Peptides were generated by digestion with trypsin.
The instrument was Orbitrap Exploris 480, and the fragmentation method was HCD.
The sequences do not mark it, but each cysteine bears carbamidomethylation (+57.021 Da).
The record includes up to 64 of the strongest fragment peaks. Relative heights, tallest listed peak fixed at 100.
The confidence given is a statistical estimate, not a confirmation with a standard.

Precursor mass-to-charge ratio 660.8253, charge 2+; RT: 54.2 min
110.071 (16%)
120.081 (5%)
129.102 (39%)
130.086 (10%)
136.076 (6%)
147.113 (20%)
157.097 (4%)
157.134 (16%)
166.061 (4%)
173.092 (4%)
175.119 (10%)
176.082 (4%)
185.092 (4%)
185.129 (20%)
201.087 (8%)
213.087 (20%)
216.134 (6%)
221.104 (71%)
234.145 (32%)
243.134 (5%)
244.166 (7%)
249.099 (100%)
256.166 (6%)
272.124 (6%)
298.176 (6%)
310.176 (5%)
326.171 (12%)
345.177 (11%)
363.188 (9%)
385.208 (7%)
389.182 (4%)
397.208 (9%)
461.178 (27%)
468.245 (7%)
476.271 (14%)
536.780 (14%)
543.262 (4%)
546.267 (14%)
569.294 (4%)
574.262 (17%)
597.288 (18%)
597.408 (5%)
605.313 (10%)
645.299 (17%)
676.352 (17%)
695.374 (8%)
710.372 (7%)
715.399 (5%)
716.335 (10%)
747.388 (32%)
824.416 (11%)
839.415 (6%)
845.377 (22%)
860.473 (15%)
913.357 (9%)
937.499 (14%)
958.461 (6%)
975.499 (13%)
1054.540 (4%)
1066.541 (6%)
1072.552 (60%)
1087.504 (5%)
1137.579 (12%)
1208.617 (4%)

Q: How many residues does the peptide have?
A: Number of residues: 12.

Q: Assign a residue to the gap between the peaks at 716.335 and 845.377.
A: Gap 129.042: glutamate (E), residue mass 129.043.

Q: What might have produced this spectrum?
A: [Gln->pyro-Glu]-QHPDIAAEIESK (confidence 99%)

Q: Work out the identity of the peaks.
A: {"147.113": "y(1)", "234.145": "y(2)", "363.188": "y(3)", "476.271": "y(4)", "605.313": "y(5)", "676.352": "y(6)", "747.388": "y(7)", "860.473": "y(8)", "975.499": "y(9)", "1072.552": "y(10)", "536.780": "y(10)^2", "249.099": "b(2)", "461.178": "b(4)", "574.262": "b(5)", "645.299": "b(6)", "716.335": "b(7)", "845.377": "b(8)", "958.461": "b(9)", "1087.504": "b(10)", "129.102": "y(1)-H2O", "130.086": "y(1)-NH3", "216.134": "y(2)-H2O", "345.177": "y(3)-H2O", "1054.540": "y(10)-H2O", "221.104": "a(2)", "546.267": "a(5)", "157.134": "int IA-CO", "173.092": "int AE-CO", "185.092": "int PD-CO", "185.129": "int IA", "201.087": "int AE", "213.087": "int PD", "243.134": "int EI", "256.166": "int IAA", "272.124": "int AAE", "326.171": "int PDI", "385.208": "int IAAE", "397.208": "int PDIA", "468.245": "int PDIAA", "597.288": "int PDIAAE", "110.071": "imm(H)"}